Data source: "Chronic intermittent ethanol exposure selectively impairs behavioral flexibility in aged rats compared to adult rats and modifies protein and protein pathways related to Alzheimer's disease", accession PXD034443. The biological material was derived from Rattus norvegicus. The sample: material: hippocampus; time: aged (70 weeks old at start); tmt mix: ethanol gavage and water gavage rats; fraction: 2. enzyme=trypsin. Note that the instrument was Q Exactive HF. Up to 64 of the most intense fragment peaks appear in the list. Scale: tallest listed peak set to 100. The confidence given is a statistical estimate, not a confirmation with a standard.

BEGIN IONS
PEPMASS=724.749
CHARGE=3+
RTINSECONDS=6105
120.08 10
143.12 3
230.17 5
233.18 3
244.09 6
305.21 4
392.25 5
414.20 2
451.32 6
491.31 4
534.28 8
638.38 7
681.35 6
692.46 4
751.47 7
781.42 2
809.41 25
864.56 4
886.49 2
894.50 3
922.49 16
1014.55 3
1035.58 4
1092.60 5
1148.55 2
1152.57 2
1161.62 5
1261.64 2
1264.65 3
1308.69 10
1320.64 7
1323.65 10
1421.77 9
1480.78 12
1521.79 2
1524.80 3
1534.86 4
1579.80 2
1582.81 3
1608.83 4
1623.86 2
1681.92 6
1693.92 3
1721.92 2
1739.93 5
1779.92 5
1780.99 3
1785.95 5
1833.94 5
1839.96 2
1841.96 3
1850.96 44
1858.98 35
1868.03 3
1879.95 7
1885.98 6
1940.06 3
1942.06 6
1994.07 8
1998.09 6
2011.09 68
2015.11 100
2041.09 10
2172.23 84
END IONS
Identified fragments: y1 (451.32) | y3 (692.46) | y5 (886.49) | y6 (1014.55) | y7 (1161.62) | y8 (1308.69) | y9 (1421.77) | y10 (1534.86) | y11 (1681.92) | y12 (1780.99) | b1 (392.25) | b2 (491.31) | b3 (638.38) | b4 (751.47) | b5 (864.56) | b10 (1480.78) | b11 (1608.83) | b12 (1721.92) | a12 (1693.92) | precursor (2172.23) | imm. F (120.08) | cleaved tag (305.21)
Matches:
#1 (+304.21)-SVFIIFFQGDQLK(+304.21) plus a sodium ion in place of a proton (+21.982 Da), site not determined [0.90]
From protein: V-type proton ATPase 116 kDa subunit a 1 (Atp6v0a1, P25286)